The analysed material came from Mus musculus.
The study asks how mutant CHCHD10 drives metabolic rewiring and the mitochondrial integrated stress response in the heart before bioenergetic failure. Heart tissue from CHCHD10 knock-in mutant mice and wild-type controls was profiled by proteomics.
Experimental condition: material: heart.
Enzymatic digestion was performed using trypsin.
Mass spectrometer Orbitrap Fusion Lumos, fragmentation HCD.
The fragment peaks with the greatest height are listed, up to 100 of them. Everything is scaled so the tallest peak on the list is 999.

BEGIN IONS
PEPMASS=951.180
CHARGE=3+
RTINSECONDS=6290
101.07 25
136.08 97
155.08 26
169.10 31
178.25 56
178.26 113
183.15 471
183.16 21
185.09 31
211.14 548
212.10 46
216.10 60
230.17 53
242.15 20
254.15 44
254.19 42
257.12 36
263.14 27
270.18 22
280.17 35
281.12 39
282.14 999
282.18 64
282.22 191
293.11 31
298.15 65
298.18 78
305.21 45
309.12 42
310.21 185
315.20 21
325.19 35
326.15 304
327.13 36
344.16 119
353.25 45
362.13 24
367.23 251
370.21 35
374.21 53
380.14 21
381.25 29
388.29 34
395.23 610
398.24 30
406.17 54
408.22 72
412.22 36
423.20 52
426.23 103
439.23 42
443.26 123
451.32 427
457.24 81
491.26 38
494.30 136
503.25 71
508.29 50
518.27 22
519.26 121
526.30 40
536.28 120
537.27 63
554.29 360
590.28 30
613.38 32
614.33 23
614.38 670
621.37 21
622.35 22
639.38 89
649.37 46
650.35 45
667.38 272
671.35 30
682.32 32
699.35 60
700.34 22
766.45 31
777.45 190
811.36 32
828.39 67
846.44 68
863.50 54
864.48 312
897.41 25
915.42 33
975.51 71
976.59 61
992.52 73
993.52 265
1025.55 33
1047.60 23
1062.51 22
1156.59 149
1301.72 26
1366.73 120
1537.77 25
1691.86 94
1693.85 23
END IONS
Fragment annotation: 451.32 (y1+ +K(tmtpro)); 614.38 (y2+ +Y); 777.45 (y3+ +Y); 864.48 (y4+ +S); 993.52 (y5+ +E); 1156.59 (y6+ +Y); 1366.73 (y8+ +PL); 1691.86 (y12+); 846.44 (y12++); 185.09 (b2+ +(ac)-AA); 282.14 (b3+ +P); 395.23 (b4+ +L); 494.30 (b5+ +V); 975.51 (y5-H2O+); 254.15 (a3+); 367.23 (a4+); 155.08 (int. PG); 169.10 (int. AP); 183.15 (int. PL-CO); 211.14 (int. PL); 212.10 (int. NP); 216.10 (int. SQ); 242.15 (int. QI); 257.12 (int. QQ); 280.17 (int. PLS-H2O); 282.18 (int. APL); 293.11 (int. YE); 298.18 (int. PLS); 310.21 (int. PLV); 325.19 (int. NPL); 326.15 (int. PGGN); 344.16 (int. SQQ); 362.13 (int. YES-H2O); 370.21 (int. QQI); 374.21 (int. PLY); 380.14 (int. YES); 381.25 (int. APLV); 423.20 (int. PGGNP); 426.23 (int. PLSQ); 457.24 (int. LSQQ); 503.25 (int. PLYE); 536.28 (int. PGGNPL); 554.29 (int. PLSQQ); 590.28 (int. PLYES); 667.38 (int. PLSQQI); 101.07 (imm. Q); 136.08 (imm. Y); 305.21 (whole tag)
Top candidate: (ac)-AAPLVPLSQQIPGGNPLYESYYK(tmtpro)
Match probability: 99%
Mods: acetylation on the N-terminus and a TMTpro tag on K23
Calculated mass: 2850.5128 Da
Bond coverage: 12 of 22
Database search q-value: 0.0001
Order not fixed by the main ion series: A1-A2, P6-I11, P12-N15, P16-L17